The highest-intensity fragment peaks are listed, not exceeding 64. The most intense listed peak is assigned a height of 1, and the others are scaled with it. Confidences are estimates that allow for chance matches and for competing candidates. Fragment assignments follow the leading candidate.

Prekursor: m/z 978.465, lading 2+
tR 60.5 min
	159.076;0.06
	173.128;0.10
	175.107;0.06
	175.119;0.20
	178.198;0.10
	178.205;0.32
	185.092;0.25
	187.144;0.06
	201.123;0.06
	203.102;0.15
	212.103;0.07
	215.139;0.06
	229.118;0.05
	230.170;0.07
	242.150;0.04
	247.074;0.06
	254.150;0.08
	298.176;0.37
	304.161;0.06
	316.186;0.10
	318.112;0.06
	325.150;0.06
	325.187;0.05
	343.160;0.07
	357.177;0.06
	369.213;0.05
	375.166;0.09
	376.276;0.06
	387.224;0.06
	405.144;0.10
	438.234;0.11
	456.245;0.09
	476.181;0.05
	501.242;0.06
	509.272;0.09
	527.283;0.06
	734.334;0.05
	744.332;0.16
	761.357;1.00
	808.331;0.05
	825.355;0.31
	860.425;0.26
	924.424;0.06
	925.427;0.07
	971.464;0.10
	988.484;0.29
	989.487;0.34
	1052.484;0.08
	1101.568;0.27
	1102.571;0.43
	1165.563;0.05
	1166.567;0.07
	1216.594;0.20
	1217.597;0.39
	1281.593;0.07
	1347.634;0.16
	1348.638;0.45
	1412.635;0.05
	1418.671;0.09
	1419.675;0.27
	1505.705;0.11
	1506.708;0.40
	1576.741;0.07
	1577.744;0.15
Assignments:
175.107,a2
175.119,y1
185.092,b2-18
203.102,b2
298.176,b3-18
304.161,y2
316.186,b3
318.112,internal AMD
325.187,internal QVP
357.177,internal DIQ
369.213,b4-18
375.166,internal PYN
387.224,b4
405.144,internal SAMD
456.245,b5-18
501.242,y4-64
527.283,b6-18
761.357,y6-64
808.331,y6-17
825.355,y6
860.425,y7-64
924.424,y7
988.484,y8-64
989.487,y8-64 isotope
1052.484,y8
1101.568,y9-64
1165.563,y9
1166.567,y9 isotope
1216.594,y10-64
1347.634,y11-64
1418.671,y12-64
1505.705,y13-64
1576.741,y14-64
Proposed peptide: TTLASAMDIQVPYNM(ox)ER
Estimated confidence: probable
Also possible: none found
Chemical formula: C82H134N22O29S2
Share of listed intensity explained: 56%
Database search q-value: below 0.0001
Neutral mass: 1954.915 Da
Order not fixed by the main ion series: S5-D8, P12-M15

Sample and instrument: The sample comes from Mus musculus. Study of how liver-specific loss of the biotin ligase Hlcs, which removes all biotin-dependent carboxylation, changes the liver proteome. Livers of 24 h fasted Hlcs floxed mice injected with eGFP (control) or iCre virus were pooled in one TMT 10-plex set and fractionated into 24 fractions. The sample: run type: fraction series; material: liver; genotype: Hlcs floxed; time: 24 h fasted; tmt mix: eGFP-injected control and iCre-injected Hlcs liver knockout; fraction: 22. The peptides come from proteins digested with trypsin. The peptide ions were fragmented by HCD; the mass spectrometer was Orbitrap Fusion Lumos.